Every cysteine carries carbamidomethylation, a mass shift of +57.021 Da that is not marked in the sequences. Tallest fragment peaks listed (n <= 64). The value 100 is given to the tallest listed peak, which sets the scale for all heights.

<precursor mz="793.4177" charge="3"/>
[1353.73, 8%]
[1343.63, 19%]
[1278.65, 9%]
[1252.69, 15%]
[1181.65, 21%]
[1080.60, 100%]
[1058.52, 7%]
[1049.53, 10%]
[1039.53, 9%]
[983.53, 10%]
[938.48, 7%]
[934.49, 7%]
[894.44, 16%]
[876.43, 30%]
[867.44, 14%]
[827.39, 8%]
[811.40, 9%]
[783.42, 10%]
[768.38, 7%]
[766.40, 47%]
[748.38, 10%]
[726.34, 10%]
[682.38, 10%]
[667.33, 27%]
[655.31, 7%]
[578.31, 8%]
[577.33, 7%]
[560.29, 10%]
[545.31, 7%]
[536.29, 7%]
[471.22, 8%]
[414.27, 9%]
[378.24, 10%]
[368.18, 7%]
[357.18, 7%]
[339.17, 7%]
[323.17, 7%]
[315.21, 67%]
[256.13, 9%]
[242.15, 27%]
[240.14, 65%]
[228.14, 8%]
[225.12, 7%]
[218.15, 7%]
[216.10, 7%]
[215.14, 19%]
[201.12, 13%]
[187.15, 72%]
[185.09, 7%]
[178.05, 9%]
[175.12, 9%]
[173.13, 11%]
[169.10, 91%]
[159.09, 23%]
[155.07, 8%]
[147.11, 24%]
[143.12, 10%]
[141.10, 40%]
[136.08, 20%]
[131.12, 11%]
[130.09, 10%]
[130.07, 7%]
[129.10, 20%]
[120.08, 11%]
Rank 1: TLPAAPASTNTTATPSLTHMVPAK [almost certain, 99%]
Protein match: Phosphatase and actin regulator 4 (PHACTR4, Q8IZ21)
Taxon: Homo sapiens
Stretches of unproven order: T1-L2, P3-T11, S16-L17
What each peak is:
m/z 129.10: y1-18
m/z 130.09: y1-17
m/z 147.11: y1
m/z 187.15: a2
m/z 201.12: y2-17
m/z 215.14: b2
m/z 218.15: y2
m/z 240.14: int(PAA)
m/z 256.13: int(PAS)
m/z 315.21: y3
m/z 357.18: int(PAST)
m/z 368.18: int(HMV)
m/z 414.27: y4
m/z 471.22: int(PASTN)
m/z 536.29: int(PSLTH)
m/z 545.31: y5
m/z 667.33: int(PSLTHM)
m/z 682.38: y6
m/z 766.40: y7-17
m/z 783.42: y7
m/z 983.53: y9
m/z 1080.60: y10
m/z 1181.65: y11
m/z 1252.69: y12
m/z 1353.73: y13

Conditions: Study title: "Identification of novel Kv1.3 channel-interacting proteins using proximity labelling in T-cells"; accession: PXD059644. The sample material stems from Homo sapiens. Experimental condition: strain: Jurkat clone E6-1; material: cells; medium: RPMI-1640 with 10% FBS. Proteins were proteolysed with trypsin. The data come from Q Exactive. Where isotope peaks gave a fragment's charge, it was converted to its singly charged m/z.